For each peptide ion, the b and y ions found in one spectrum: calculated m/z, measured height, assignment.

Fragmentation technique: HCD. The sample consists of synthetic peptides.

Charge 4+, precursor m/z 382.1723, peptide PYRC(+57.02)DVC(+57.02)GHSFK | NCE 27
1) (147.113) 19 [y1]
2) (259.640) 7 [y4^2]
3) (288.150) 4 [y5^2]
4) (294.181) 7 [y2]
5) (346.645) 28 [b5^2]
6) (368.166) 15 [y6^2]
7) (381.213) 30 [y3]
8) (382.492) 13 [b9^3]
9) (396.179) 7 [b6^2]
10) (411.503) 8 [b10^3]
11) (417.700) 9 [y7^2]
12) (422.522) 11 [y10^3]
13) (460.526) 7 [b11^3]
14) (476.876) 100 [y11^3]
15) (518.272) 7 [y4]
16) (573.234) 7 [b9^2]
17) (575.294) 26 [y5]
18) (616.750) 7 [b10^2]
19) (692.282) 4 [b5]
20) (735.324) 26 [y6]
21) (791.350) 2 [b6]
22) (1008.403) 2 [b8]

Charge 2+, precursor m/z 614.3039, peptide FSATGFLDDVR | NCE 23
1) (175.119) 7 [y1]
2) (235.108) 54 [b2]
3) (274.187) 45 [y2]
4) (306.145) 15 [b3]
5) (309.166) 1 [y5^2]
6) (382.701) 1 [y6^2]
7) (407.193) 37 [b4]
8) (411.211) 2 [y7^2]
9) (461.735) 12 [y8^2]
10) (464.214) 11 [b5]
11) (497.254) 38 [y9^2]
12) (504.241) 29 [y4]
13) (540.770) 9 [y10^2]
14) (611.282) 11 [b6]
15) (617.325) 51 [y5]
16) (724.366) 5 [b7]
17) (764.394) 36 [y6]
18) (821.415) 100 [y7]
19) (839.393) 2 [b8]
20) (922.463) 67 [y8]
21) (954.420) 10 [b9]
22) (993.500) 57 [y9]
23) (1053.489) 1 [b10]
24) (1080.532) 18 [y10]

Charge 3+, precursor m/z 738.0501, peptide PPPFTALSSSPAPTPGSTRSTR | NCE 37
1) (175.119) 30 [y1]
2) (195.113) 20 [b2]
3) (276.167) 3 [y2]
4) (363.199) 5 [y3]
5) (431.230) 19 [y8^2]
6) (439.234) 3 [b4]
7) (530.281) 40 [y10^2]
8) (565.799) 3 [y11^2]
9) (611.319) 6 [b6]
10) (614.326) 51 [y12^2]
11) (657.842) 17 [y13^2]
12) (701.358) 32 [y14^2]
13) (707.379) 4 [y6]
14) (744.874) 71 [y15^2]
15) (801.416) 53 [y16^2]
16) (811.435) 26 [b8]
17) (836.934) 43 [y17^2]
18) (861.454) 17 [y8]
19) (887.458) 65 [y18^2]
20) (960.992) 43 [y19^2]
21) (1009.519) 100 [y20^2]
22) (1058.045) 23 [y21^2]
23) (1059.554) 11 [y10]
24) (1488.740) 4 [y15]

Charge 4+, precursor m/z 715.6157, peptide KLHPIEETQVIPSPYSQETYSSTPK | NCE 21
1) (244.166) 25 [y2]
2) (345.213) 11 [y3]
3) (379.245) 9 [b3]
4) (392.198) 9 [y7^2]
5) (474.761) 8 [b8^2]
6) (519.277) 27 [y5]
7) (520.748) 8 [y9^2]
8) (538.790) 30 [b9^2]
9) (564.264) 12 [y10^2]
10) (588.325) 100 [b10^2]
11) (607.324) 9 [b16^3]
12) (644.867) 100 [b11^2]
13) (682.341) 48 [y6]
14) (694.322) 21 [y12^2]
15) (736.909) 42 [b13^2]
16) (783.388) 60 [y7]
17) (786.365) 54 [y14^2]
18) (842.907) 9 [y15^2]
19) (866.967) 25 [b15^2]
20) (912.431) 37 [y8]
21) (1040.490) 18 [y9]
22) (1127.521) 10 [y10]
23) (1175.642) 10 [b10]
24) (1288.726) 11 [b11]

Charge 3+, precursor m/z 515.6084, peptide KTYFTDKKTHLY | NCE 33
1) (182.081) 71 [y1]
2) (230.150) 9 [b2]
3) (295.165) 50 [y2]
4) (331.187) 7 [y5^2]
5) (393.213) 6 [b3]
6) (395.235) 59 [y6^2]
7) (432.224) 28 [y3]
8) (452.748) 7 [y7^2]
9) (503.272) 17 [y8^2]
10) (506.777) 5 [b8^2]
11) (533.272) 28 [y4]
12) (540.282) 10 [b4]
13) (576.806) 59 [y9^2]
14) (625.830) 34 [b10^2]
15) (658.338) 60 [y10^2]
16) (661.367) 46 [y5]
17) (682.372) 16 [b11^2]
18) (708.862) 100 [y11^2]
19) (756.356) 30 [b6]
20) (789.462) 19 [y6]
21) (884.451) 12 [b7]
22) (904.489) 17 [y7]
23) (1005.536) 28 [y8]
24) (1152.605) 21 [y9]

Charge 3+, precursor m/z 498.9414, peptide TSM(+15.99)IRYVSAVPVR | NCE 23
1) (175.119) 3 [y1]
2) (186.124) 14 [y3^2]
3) (189.087) 17 [b2]
4) (235.658) 6 [y4^2]
5) (271.176) 1 [y5^2]
6) (274.187) 1 [y2]
7) (303.157) 4 [b5^2]
8) (314.692) 5 [y6^2]
9) (336.122) 3 [b3]
10) (364.227) 2 [y7^2]
11) (371.240) 100 [y3]
12) (384.689) 14 [b6^2]
13) (434.223) 23 [b7^2]
14) (449.206) 1 [b4]
15) (470.309) 23 [y4]
16) (477.739) 14 [b8^2]
17) (513.258) 18 [b9^2]
18) (523.809) 13 [y9^2]
19) (541.346) 22 [y5]
20) (562.792) 8 [b10^2]
21) (580.351) 25 [y10^2]
22) (605.308) 5 [b5]
23) (611.318) 1 [b11^2]
24) (628.378) 67 [y6]
25) (653.869) 72 [y11^2]
26) (697.385) 29 [y12^2]
27) (727.446) 3 [y7]
28) (768.371) 13 [b6]
29) (867.439) 8 [b7]
30) (890.509) 2 [y8]
31) (954.471) 3 [b8]
32) (1025.508) 17 [b9]
33) (1124.577) 3 [b10]

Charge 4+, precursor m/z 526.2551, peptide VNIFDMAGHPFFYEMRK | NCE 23
1) (147.113) 2 [y1]
2) (214.119) 100 [b2]
3) (217.631) 1 [y3^2]
4) (282.152) 1 [y4^2]
5) (327.203) 18 [b3]
6) (363.684) 2 [y5^2]
7) (434.254) 5 [y3]
8) (437.882) 1 [y10^3]
9) (461.561) 8 [y11^3]
10) (474.271) 1 [b4]
11) (505.241) 15 [y12^3]
12) (543.583) 59 [y13^3]
13) (559.279) 19 [y8^2]
14) (563.297) 4 [y4]
15) (589.298) 4 [b5]
16) (592.606) 89 [y14^3]
17) (627.808) 6 [y9^2]
18) (630.301) 81 [y15^3]
19) (656.319) 29 [y10^2]
20) (668.315) 24 [y16^3]
21) (691.837) 47 [y11^2]
22) (757.358) 40 [y12^2]
23) (814.871) 83 [y13^2]
24) (888.405) 72 [y14^2]
25) (1117.550) 7 [y8]

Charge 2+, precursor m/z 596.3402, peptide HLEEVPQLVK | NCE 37
1) (147.113) 33 [y1]
2) (246.181) 23 [y2]
3) (251.150) 77 [b2]
4) (292.692) 1 [y5^2]
5) (304.656) 1 [b5^2]
6) (353.182) 5 [b6^2]
7) (359.265) 16 [y3]
8) (380.193) 8 [b3]
9) (417.211) 2 [b7^2]
10) (473.753) 1 [b8^2]
11) (487.324) 3 [y4]
12) (509.235) 31 [b4]
13) (584.377) 59 [y5]
14) (608.304) 100 [b5]
15) (683.445) 6 [y6]
16) (705.357) 4 [b6]
17) (812.488) 3 [y7]
18) (833.415) 28 [b7]
19) (941.530) 13 [y8]
20) (946.499) 7 [b8]
21) (1045.568) 1 [b9]
22) (1054.614) 7 [y9]

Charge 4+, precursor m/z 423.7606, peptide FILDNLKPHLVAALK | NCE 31
1) (147.113) 31 [y1]
2) (260.197) 19 [y2]
3) (261.160) 24 [b2]
4) (331.234) 11 [y3]
5) (376.245) 9 [y7^2]
6) (401.924) 8 [y11^3]
7) (402.271) 36 [y4]
8) (424.771) 24 [y8^2]
9) (440.266) 9 [y12^3]
10) (477.961) 30 [y13^3]
11) (488.819) 19 [y9^2]
12) (501.340) 26 [y5]
13) (539.806) 2 [b9^2]
14) (545.361) 3 [y10^2]
15) (602.382) 27 [y11^2]
16) (614.424) 15 [y6]
17) (659.896) 76 [y12^2]
18) (716.438) 20 [y13^2]
19) (751.482) 9 [y7]
20) (848.535) 100 [y8]
21) (976.630) 7 [y9]

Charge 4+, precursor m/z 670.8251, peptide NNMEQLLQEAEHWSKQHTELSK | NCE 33
1) (147.113) 51 [y1]
2) (229.093) 100 [b2]
3) (234.145) 29 [y2]
4) (347.229) 13 [y3]
5) (360.134) 37 [b3]
6) (529.285) 12 [y9^2]
7) (577.319) 16 [y5]
8) (613.299) 27 [y15^3]
9) (622.325) 25 [y10^2]
10) (650.994) 36 [y16^3]
11) (690.855) 22 [y11^2]
12) (714.378) 18 [y6]
13) (774.389) 21 [y19^3]
14) (790.894) 47 [y13^2]
15) (842.437) 16 [y7]
16) (855.416) 77 [y14^2]
17) (919.445) 72 [y15^2]
18) (975.987) 88 [y16^2]
19) (1032.529) 34 [y17^2]
20) (1057.564) 15 [y9]

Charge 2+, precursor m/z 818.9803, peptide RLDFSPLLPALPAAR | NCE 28
1) (175.119) 25 [y1]
2) (270.192) 3 [b2]
3) (385.219) 100 [b3]
4) (414.246) 4 [y4]
5) (520.300) 4 [b9^2]
6) (532.288) 15 [b4]
7) (619.320) 4 [b5]
8) (695.420) 14 [y7]
9) (942.541) 24 [b8]
10) (1018.641) 12 [y10]
11) (1105.673) 12 [y11]
12) (1110.631) 4 [b10]
13) (1223.715) 19 [b11]
14) (1252.741) 61 [y12]
15) (1367.768) 4 [y13]
16) (1462.842) 8 [b14]
17) (1480.852) 5 [y14]